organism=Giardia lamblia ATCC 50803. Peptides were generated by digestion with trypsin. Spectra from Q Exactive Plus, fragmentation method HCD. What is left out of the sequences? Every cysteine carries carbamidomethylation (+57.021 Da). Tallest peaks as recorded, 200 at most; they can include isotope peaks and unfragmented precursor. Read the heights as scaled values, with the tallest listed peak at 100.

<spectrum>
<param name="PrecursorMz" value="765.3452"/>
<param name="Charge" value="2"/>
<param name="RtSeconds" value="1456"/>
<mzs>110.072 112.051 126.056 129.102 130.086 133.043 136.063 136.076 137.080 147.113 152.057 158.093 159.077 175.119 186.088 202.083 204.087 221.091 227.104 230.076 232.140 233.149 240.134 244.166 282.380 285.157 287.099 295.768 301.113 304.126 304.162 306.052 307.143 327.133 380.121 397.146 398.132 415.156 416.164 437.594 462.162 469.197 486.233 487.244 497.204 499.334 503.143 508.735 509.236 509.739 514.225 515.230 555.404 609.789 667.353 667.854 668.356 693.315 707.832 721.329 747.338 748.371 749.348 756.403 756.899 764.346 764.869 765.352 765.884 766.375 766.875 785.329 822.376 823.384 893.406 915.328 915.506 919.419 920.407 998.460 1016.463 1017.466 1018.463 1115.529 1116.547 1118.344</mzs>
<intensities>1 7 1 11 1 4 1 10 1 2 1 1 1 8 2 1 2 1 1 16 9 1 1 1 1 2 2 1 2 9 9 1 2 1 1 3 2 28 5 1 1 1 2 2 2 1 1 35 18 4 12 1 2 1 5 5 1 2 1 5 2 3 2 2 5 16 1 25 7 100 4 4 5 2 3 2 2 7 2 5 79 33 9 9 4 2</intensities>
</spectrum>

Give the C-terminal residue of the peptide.
Arginine, i.e. R.

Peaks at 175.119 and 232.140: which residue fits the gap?
Gap 57.021: glycine (G), residue mass 57.021.

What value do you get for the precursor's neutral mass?
Subtract 1.00728 from the m/z and multiply the result by 2: 1528.676 Da.

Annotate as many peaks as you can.
mz,ion
175.119,y1 +R
232.140,y2 +G
693.315,y7
919.419,y9 +PE
1016.463,y10 +P
508.735,y10++
1115.529,y11 +V
230.076,b2 +ND
287.099,b3 +G
415.156,b4 +Q
514.225,b5 +V
158.093,y1-NH3
998.460,y10-H2O
397.146,b4-H2O
398.132,b4-NH3
202.083,a2
486.233,a5
186.088,int(GQ)
227.104,int(PE)
285.157,int(GQV)
301.113,int(DGQ)
416.164,b4 iso1
509.236,y10++ iso1
509.739,y10++ iso2
515.230,b5 iso1
1017.466,y10 iso1
1018.463,y10 iso2

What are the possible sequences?
NDGQVPPEGSTTDGR
Estimated confidence: 0.99
Not ruled out: none in contention